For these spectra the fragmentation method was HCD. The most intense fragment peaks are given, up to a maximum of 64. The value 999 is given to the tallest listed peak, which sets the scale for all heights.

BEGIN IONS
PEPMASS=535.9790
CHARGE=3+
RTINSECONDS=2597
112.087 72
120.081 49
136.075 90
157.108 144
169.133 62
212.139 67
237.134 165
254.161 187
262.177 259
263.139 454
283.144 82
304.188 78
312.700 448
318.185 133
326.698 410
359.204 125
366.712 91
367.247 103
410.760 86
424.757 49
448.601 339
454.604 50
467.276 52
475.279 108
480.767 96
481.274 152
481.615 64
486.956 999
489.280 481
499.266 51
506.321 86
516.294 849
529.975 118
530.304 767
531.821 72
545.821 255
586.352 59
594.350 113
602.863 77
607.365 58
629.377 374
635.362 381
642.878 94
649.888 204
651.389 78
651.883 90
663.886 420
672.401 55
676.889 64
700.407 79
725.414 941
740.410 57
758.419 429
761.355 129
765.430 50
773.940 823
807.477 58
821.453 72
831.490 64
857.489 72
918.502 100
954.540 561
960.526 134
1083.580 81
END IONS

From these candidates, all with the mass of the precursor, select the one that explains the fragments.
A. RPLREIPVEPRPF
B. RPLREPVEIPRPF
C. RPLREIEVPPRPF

Answer: B
Matched b and y ion counts: 13 for A, 18 for B and 13 for C.

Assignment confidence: very high, 99%
Peak assignments:
ion	m/z
y12²⁺	725.414
y4	516.294
prec-NH3³⁺	530.304
y8	954.540
b8²⁺	489.280
y2	263.139
y6	758.419
b11-NH3²⁺	663.886
b5²⁺	326.698
b5-NH3	635.362
y5	629.377
b4²⁺	262.177
b9²⁺	545.821
b2	254.161
b2-NH3	237.134
b8-NH3	960.526
b5-NH3²⁺	318.185
prec-H2O³⁺	529.975
b10²⁺	594.350
b3	367.247
b8-NH3²⁺	480.767
b6-NH3²⁺	366.712
b4-NH3	506.321
y9	1083.580
y7	857.489
imm. R-NH3	112.087
b7-NH3	831.490
y11²⁺	676.889
y6-H2O	740.410
b11²⁺	672.401
y4-NH3	499.266
imm. F	120.081
b7²⁺	424.757